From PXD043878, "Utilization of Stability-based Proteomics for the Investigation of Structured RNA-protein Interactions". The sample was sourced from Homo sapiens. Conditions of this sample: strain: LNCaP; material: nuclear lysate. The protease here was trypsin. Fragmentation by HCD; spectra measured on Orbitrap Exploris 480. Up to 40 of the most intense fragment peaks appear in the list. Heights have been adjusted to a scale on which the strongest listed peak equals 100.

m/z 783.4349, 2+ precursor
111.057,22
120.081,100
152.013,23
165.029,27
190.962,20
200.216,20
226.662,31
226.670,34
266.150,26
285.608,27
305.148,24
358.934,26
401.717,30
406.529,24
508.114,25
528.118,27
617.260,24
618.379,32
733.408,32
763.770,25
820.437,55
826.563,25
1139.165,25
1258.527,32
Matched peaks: 618.379 [b3]; 733.408 [b4]; 820.437 [b5]; 120.081 [immonium F]
Suggested sequence: [+304.2071]-EAIDSPVSFLAL
ID confidence: 60%
Observed mass: 1564.855 Da